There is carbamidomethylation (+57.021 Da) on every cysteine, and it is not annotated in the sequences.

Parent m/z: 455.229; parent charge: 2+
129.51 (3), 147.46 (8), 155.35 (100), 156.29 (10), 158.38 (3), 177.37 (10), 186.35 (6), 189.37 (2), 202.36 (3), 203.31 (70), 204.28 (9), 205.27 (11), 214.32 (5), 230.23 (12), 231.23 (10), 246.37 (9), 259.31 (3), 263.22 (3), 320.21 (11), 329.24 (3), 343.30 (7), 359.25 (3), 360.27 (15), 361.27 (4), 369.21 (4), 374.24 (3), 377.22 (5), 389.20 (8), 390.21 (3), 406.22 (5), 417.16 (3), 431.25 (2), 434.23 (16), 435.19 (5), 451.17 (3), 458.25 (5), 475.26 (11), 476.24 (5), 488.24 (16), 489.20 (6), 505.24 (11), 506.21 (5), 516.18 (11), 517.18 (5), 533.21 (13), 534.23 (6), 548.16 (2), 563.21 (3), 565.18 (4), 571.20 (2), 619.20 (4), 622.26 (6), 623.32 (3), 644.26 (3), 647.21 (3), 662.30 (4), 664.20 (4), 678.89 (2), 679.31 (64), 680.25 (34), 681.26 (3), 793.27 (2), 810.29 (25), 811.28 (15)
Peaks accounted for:
a2 203.31
y2 246.37
y3-NH3 343.30
y3 360.27
y3 isotope 361.27
b4-H2O 417.16
y4-NH3 458.25
y4 475.26
y4 isotope 476.24
y5 622.26
y5 isotope 623.32
b6-NH3 647.21
y6-NH3 662.30
b6 664.20
y6 679.31
y6 isotope 680.25
y7 810.29
y7 isotope 811.28
Top candidate: VMGFDNVK
ID confidence: firm
Modifications: none
Calculated mass: 908.4426 Da
Bond coverage: 6 of 7
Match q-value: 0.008
Protein: Ribulose bisphosphate carboxylase small subunit (cbbS, Q10WH8)
Location: 87-94
Organism: Trichodesmium erythraeum
Neutral mass: 908.443 Da
Order taken from the database: V7-K8

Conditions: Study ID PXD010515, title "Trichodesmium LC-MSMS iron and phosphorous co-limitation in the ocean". Derived from Trichodesmium erythraeum IMS101. Digestion enzyme: trypsin. Spectra from Orbitrap Fusion. Fragment m/z values are accurate only to about 0.5.